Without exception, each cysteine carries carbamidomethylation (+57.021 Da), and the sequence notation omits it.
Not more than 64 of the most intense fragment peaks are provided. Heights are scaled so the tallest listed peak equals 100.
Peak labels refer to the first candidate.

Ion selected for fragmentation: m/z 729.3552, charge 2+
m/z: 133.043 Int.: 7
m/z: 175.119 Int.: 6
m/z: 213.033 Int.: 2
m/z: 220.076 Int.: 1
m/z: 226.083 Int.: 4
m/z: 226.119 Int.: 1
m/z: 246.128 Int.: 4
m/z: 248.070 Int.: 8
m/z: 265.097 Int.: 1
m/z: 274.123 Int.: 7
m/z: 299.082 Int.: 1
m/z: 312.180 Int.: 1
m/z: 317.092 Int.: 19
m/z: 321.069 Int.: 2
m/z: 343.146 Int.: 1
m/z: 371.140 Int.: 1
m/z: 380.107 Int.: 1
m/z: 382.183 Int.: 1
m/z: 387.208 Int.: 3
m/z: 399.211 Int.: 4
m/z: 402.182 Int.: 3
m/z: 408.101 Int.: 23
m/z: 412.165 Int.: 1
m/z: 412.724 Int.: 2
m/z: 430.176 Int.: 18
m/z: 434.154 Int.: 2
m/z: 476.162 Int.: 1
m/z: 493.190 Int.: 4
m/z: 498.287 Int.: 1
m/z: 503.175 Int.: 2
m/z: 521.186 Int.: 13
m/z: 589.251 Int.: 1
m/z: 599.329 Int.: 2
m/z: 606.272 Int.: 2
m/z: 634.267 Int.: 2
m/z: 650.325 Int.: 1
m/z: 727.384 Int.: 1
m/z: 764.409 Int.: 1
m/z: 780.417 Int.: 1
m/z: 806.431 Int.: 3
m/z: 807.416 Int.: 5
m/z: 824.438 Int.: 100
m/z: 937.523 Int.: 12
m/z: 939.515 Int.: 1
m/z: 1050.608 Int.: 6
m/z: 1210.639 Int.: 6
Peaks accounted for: 175.119: y1, 312.180: y2, 399.211: y3, 599.329: y5, 727.384: y6, 824.438: y7, 412.724: y7++, 937.523: y8, 1050.608: y9, 1210.639: y10, 248.070: b2, 408.101: b3, 521.186: b4, 634.267: b5, 382.183: y3-NH3, 806.431: y7-H2O, 807.416: y7-NH3, 503.175: b4-H2O, 220.076: a2, 380.107: a3, 493.190: a4, 606.272: a5, 226.119: internal-PQ, 246.128: internal-CL-CO, 274.123: internal-CL, 321.069: internal-CC, 387.208: internal-CLI, 434.154: internal-CCL, 650.325: internal-PQTVSH, 133.043: imm C(cam)
First choice: SCCLIPQTVSHR (99%)
Modifications: only the fixed ones
Formula: C59H100N20O19S2
Error: +3.0 ppm
Bond coverage: 9 of 11
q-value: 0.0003
Order not shown by the fragments: S1-C2, T8-V9

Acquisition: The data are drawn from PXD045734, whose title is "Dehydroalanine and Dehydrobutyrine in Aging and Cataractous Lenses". Organism of origin: Homo sapiens. Sample conditions: material: lens fiber cells; extract: urea-insoluble fraction; lens region: outer nucleus. The peptides result from digestion with trypsin. MS2 spectra: HCD, acquired on Q Exactive.